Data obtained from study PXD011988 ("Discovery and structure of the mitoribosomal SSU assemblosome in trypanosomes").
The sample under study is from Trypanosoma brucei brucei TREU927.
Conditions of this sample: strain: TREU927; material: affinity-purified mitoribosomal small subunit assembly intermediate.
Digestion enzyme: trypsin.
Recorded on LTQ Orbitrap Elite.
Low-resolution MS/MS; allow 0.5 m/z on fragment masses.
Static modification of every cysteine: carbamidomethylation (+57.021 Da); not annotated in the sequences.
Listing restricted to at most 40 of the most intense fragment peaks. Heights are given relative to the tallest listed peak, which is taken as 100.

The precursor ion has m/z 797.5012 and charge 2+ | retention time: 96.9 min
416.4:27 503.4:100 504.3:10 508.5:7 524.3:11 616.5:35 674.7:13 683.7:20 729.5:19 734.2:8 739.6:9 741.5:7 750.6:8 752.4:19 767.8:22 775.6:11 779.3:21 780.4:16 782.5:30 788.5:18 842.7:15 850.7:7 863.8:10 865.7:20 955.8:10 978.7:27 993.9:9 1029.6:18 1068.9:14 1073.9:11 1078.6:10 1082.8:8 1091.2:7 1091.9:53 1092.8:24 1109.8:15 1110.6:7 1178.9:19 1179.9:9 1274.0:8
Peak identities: 416.4 = y(3) | 503.4 = y(4) | 616.5 = y(5) | 729.5 = y(6) | 842.7 = y(7) | 955.8 = y(8) | 1068.9 = y(9) | 683.7 = y(12)^2+ | 752.4 = b(7) | 865.7 = b(8) | 978.7 = b(9) | 1091.9 = b(10) | 1178.9 = b(11) | 674.7 = y(12)-H2O^2+ | 508.5 = b(5)-H2O | 788.5 = prec-H2O^2+ | 504.3 = y(4) isotope | 1092.8 = b(10) isotope | 1179.9 = b(11) isotope
Best match: EVPTVLILLLSLQR (firm)
Modified residues: none; Molecular formula: C74H132N18O20; Precursor mass error: +0.8 ppm; From protein: Uncharacterized protein (Tb10.6k15.1050, Q38A40); Location: 260-273; Neutral mass: 1592.988 Da; Residues whose order the peaks leave open: E1-V2, P3-V5, L12-R14